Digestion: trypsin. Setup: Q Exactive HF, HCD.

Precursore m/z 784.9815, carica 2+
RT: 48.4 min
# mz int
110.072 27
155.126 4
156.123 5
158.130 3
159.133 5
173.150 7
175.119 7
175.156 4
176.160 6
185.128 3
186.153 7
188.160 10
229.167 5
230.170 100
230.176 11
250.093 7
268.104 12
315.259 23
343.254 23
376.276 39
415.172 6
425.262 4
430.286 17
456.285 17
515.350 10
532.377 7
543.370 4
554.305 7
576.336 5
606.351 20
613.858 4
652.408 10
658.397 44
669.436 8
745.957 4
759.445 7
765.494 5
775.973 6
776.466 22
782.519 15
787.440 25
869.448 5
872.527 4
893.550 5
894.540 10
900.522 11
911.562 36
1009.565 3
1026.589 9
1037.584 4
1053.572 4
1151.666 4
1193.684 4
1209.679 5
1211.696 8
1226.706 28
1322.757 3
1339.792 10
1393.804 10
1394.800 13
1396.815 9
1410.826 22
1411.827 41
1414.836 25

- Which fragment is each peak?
  376.276 y1 +K[TMT6plex]
532.377 y2 +R
669.436 y3 +H
782.519 y4 +L
911.562 y5 +E
456.285 y5(2+)
1026.589 y6 +D
1226.706 y8 +SL
613.858 y8(2+)
343.254 b1 +[TMT6plex]-L
430.286 b2 +S
543.370 b3 +L
658.397 b4 +D
787.440 b5 +E
900.522 b6 +L
1037.584 b7 +H
1193.684 b8 +R
515.350 y2-NH3
652.408 y3-NH3
765.494 y4-NH3
893.550 y5-H2O
894.540 y5-NH3
1009.565 y6-NH3
1209.679 y8-NH3
315.259 a1
759.445 a5
872.527 a6
775.973 parent-H2O(2+)
776.466 parent-NH3(2+)
110.072 immonium H
230.170 tag ion

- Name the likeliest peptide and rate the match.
  [TMT6plex]-LSLDELHRK[TMT6plex]
P(correct): 99%

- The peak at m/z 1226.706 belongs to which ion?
  That's y8 at m/z 1226.706, in other words the last 8 residues (SLDELHRK), charge 1+.

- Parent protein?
  Sodium/potassium-transporting ATPase subunit alpha-1 (ATP1A1, P05023), residues 46 to 54.